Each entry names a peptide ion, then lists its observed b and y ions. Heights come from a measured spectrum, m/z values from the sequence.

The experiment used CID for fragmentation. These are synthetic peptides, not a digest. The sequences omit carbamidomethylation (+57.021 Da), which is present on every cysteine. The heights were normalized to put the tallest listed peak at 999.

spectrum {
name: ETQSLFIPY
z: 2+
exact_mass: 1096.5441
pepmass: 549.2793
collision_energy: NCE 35
M/Z  relative abundance  annotation
182.081  500  y1
279.134  696  y2
359.156  36  b3
392.218  624  y3
446.188  36  b4
539.286  500  y4
559.272  54  b5
706.341  696  b6
819.425  553  b7
916.477  999  b8
}

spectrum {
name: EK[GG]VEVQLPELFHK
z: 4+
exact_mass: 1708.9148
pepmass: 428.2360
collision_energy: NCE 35
M/Z  relative abundance  annotation
147.113  10  y1
236.132  20  b3^2+
272.666  40  y4^2+
295.173  10  y7^3+
300.653  10  b4^2+
337.187  40  y5^2+
337.859  160  y8^3+
350.187  60  b5^2+
370.882  430  y9^3+
372.188  40  b2
385.713  330  y6^2+
414.217  130  b6^2+
442.255  539  y7^2+
446.919  150  y11^3+
471.256  50  b3
506.285  999  y8^2+
527.631  30  y12^3+
544.324  20  y4
555.819  589  y9^2+
583.806  40  b9^2+
600.299  70  b4
620.340  210  y10^2+
669.874  20  y11^2+
673.367  10  y5
699.367  20  b5
770.420  140  y6
827.426  10  b6
883.504  20  y7
}

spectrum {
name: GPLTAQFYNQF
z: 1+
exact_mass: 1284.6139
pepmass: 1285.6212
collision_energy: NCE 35
M/Z  relative abundance  annotation
440.250  27  b5
568.309  120  b6
571.251  40  y4
715.377  213  b7
718.320  107  y5
846.378  293  y6
878.441  506  b8
917.415  93  y7
992.484  386  b9
1018.463  213  y8
1120.542  999  b10
1131.547  67  y9
1228.600  40  y10
}

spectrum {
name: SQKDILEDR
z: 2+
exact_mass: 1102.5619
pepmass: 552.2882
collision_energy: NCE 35
M/Z  relative abundance  annotation
175.119  120  y1
216.098  140  b2
290.146  260  y2
343.198  10  b6^2+
344.193  50  b3
407.719  10  b7^2+
419.188  160  y3
444.743  579  y7^2+
459.220  210  b4
465.232  10  b8^2+
508.772  40  y8^2+
532.273  370  y4
572.304  120  b5
645.357  420  y5
685.388  100  b6
760.384  999  y6
814.430  110  b7
888.479  639  y7
929.457  120  b8
}

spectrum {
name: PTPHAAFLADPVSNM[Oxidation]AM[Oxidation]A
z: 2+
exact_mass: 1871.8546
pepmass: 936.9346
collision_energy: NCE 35
M/Z  relative abundance  annotation
433.219  16  b4
455.163  33  y4
504.257  33  b5
569.206  33  y5
575.294  82  b6
656.238  131  y6
709.857  16  b14^2+
722.362  115  b7
755.306  16  y7
783.375  82  b15^2+
789.358  98  y15^2+
818.893  82  b16^2+
835.446  262  b8
837.884  213  y16^2+
852.359  884  y8
888.408  82  y17^2+
892.411  344  b17^2+
906.483  786  b9
967.386  180  y9
1021.510  999  b10
1038.423  131  y10
1151.507  98  y11
1217.631  262  b12
1298.576  49  y12
1304.663  49  b13
1369.613  33  y13
1418.706  33  b14
1565.742  16  b15
}